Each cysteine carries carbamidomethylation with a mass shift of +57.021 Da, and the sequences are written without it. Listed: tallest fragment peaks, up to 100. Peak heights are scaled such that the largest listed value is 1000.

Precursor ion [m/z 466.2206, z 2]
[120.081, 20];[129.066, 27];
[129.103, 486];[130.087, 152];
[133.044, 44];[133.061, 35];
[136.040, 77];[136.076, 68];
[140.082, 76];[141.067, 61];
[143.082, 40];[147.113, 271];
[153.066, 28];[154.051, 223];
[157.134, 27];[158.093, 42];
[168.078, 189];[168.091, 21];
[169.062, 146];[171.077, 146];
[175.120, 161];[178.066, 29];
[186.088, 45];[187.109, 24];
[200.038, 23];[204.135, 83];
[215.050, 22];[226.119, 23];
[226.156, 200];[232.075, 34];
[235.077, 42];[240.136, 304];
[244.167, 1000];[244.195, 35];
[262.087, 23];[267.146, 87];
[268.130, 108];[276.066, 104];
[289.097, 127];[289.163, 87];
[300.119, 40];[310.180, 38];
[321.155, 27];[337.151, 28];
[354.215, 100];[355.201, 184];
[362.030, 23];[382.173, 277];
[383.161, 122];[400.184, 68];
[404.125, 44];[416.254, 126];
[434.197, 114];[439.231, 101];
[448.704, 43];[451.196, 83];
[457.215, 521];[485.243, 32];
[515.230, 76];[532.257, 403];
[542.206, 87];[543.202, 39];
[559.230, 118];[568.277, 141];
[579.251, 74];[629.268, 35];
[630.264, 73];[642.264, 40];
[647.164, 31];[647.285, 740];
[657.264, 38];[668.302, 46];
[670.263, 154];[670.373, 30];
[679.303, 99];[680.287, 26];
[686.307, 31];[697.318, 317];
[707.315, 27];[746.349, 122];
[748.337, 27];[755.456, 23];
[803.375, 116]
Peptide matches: {"QGVDCQPK": "99%"}
Explained intensity: 64%
Backbone bonds with an ion: 6 of 7
Observed mass: 930.427 Da
Residues whose order the peaks leave open: C5-Q6
Fragment assignments: y1 (147.113), y2 (244.167), y4 (532.257), y5 (647.285), y6 (746.349), y7 (803.375), b2 (186.088), b4 (400.184), y1-H2O (129.103), y1-NH3 (130.087), y2-H2O (226.156), y3-H2O (354.215), y3-NH3 (355.201), y4-NH3 (515.230), y5-H2O (629.268), y5-NH3 (630.264), b2-H2O (168.078), b2-NH3 (169.062), b3-H2O (267.146), b3-NH3 (268.130), b4-H2O (382.173), b4-NH3 (383.161), b5-H2O (542.206), b6-H2O (670.263), a2 (158.093), p-H2O(2+) (457.215), internal-QP (226.119), internal-DC (276.066), internal-CQ (289.097), internal-DCQ (404.125), Imm-C(cam) (133.044)

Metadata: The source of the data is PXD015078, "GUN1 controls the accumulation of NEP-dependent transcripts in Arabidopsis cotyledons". Sample organism: Arabidopsis thaliana. Experimental condition: strain: Col-0; genotype: wild type; material: seedlings (cotyledons); treatment: none (no lincomycin); time: 6 days after sowing; extract: soluble protein fraction. The protease here was trypsin. Which instrument? Q Exactive.